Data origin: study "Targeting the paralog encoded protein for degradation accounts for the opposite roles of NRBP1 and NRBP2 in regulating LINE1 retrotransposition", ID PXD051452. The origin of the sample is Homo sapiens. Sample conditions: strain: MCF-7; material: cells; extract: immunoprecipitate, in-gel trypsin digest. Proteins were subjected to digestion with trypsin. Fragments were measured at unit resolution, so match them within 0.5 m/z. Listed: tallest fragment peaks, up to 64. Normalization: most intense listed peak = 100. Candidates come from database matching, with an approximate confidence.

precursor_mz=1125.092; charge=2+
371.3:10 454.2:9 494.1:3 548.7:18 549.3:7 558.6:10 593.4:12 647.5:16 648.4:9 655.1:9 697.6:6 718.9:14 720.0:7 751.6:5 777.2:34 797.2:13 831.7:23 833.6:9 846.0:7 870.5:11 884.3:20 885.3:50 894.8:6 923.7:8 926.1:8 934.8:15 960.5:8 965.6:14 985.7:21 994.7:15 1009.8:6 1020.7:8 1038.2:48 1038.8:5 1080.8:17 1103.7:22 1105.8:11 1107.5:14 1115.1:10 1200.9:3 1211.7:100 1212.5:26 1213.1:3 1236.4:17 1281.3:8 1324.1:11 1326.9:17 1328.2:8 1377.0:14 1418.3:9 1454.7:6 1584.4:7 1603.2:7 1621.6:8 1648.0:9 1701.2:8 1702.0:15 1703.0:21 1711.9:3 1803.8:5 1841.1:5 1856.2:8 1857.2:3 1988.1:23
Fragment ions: y12 = 1211.7; y18^2 = 885.3; y8 = 831.7; b20 = 1988.1; y5 = 548.7; y13 = 1326.9; y6 = 647.5; y19^2 = 934.8; b17 = 1702.0; y13-H2O^2 = 655.1; b19-H2O = 1856.2; b9 = 923.7; y9 = 960.5; b10-H2O = 1020.7; b16 = 1603.2; y14 = 1454.7; b10 = 1038.8; y17 = 1711.9
Call: [+26.0157]-ILEVGGSLQDPPGELAVTANSR
Estimated probability: 0.85
Modifications: an acetaldehyde adduct on the N-terminus | Cleavages seen: 11 of 21 | Protein: Protein unc-45 homolog A (UNC45A, Q9H3U1) | Taxon: Homo sapiens | Stretches of unproven order: I1-E3, G6-L8, P11-G13, L15-A16, T18-N20, S21-R22